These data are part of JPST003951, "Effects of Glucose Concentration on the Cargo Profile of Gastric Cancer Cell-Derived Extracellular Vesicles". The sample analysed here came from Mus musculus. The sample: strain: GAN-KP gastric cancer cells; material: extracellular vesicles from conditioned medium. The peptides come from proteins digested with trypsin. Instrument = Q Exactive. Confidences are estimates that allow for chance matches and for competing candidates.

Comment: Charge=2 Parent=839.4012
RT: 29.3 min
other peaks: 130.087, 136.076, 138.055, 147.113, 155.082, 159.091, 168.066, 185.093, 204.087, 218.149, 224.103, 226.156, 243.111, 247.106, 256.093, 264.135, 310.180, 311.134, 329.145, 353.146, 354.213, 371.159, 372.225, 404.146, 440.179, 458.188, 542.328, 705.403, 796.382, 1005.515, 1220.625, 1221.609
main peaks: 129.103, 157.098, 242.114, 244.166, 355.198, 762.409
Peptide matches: {"SPGSESQGWGYGLQPK": 0.99}
Formula: C74H108N20O25 | Calculated mass: 1676.7794 Da | Error: +5.0 ppm | Explained intensity: 82% | Backbone bonds with an ion: 11 of 15 | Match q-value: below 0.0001 | Protein's organism: Mus musculus | Measured neutral mass: 1676.788 Da
Fragment assignments: 147.113 -> y1 | 244.166 -> y2 | 372.225 -> y3 | 542.328 -> y5 | 705.403 -> y6 | 762.409 -> y7 | 1005.515 -> y9 | 1220.625 -> y11 | 185.093 -> b2 | 242.114 -> b3 | 329.145 -> b4 | 458.188 -> b5 | 129.103 -> y1-18 | 130.087 -> y1-17 | 226.156 -> y2-18 | 354.213 -> y3-18 | 355.198 -> y3-17 | 224.103 -> b3-18 | 311.134 -> b4-18 | 440.179 -> b5-18 | 157.098 -> a2 | 155.082 -> internal-PG | 371.159 -> internal-PGSE | 136.076 -> Imm-Y | 159.091 -> Imm-W